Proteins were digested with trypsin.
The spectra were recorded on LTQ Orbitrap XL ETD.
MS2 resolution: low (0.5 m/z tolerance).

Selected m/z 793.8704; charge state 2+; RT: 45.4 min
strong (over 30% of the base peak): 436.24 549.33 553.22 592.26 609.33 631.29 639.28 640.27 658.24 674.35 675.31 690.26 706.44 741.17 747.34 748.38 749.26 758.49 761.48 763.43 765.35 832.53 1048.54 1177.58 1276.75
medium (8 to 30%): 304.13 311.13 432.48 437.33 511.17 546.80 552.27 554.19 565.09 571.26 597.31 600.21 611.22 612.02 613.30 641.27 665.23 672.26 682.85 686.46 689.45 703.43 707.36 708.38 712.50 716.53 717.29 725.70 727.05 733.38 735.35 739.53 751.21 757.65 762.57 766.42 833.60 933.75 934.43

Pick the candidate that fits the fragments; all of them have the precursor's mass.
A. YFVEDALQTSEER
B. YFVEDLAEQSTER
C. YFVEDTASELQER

C
The b and y ions that match come to 10 for A, 9 for B and 12 for C.

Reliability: 99%
Assigned peaks:
| m/z | ion |
|---|---|
| 304.13 | y2+ |
| 311.13 | b2+ |
| 674.35 | y5+ |
| 712.50 | y12++ |
| 761.48 | y6+ |
| 762.57 | y6+ isotope |
| 832.53 | y7+ |
| 833.60 | y7+ isotope |
| 1048.54 | y9+ |
| 1177.58 | y10+ |
| 1276.75 | y11+ |